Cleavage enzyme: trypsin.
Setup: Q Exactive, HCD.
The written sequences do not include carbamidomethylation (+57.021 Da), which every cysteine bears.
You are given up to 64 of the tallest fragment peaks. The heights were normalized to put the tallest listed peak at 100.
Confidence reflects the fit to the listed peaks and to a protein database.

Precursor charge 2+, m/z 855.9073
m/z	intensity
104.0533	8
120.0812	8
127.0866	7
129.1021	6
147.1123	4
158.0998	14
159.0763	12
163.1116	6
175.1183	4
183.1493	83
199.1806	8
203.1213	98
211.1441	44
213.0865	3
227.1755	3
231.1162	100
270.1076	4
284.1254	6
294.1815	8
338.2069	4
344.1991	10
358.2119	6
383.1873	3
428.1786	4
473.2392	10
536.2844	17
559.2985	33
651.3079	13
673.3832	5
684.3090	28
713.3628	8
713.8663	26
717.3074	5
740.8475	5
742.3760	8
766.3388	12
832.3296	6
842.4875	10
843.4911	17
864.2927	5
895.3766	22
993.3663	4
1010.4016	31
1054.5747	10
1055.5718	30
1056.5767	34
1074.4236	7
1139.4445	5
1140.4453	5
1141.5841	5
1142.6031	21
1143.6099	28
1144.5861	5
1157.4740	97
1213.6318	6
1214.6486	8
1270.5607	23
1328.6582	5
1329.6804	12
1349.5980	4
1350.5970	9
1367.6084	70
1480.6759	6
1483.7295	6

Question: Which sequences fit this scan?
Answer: MVLPIFDEDDNQFK, probability 99%

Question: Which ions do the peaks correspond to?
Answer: 231.1162 = b(2); 203.1213 = a(2); 1157.4740 = y(9); 183.1493 = internal-LP-CO; 1367.6084 = y(11); 211.1441 = internal-LP; 1010.4016 = y(8); 684.3090 = y(11)++; 1270.5607 = y(10); 895.3766 = y(7); 536.2844 = y(4); 651.3079 = y(5); 766.3388 = y(6); 344.1991 = b(3); 473.2392 = internal-PIFD; 1350.5970 = y(11)-NH3; 104.0533 = immonium M; 294.1815 = y(2); 120.0812 = immonium F; 1480.6759 = y(12); 358.2119 = internal-PIF; 129.1021 = y(1)-H2O; 1140.4453 = y(9)-NH3; 740.8475 = y(12)++; 717.3074 = internal-PIFDED; 147.1123 = y(1); 1349.5980 = y(11)-H2O; 993.3663 = y(8)-NH3

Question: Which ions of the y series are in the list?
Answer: y1, y2, y4, y5, y6, y7, y8, y9, y10, y11 and y12.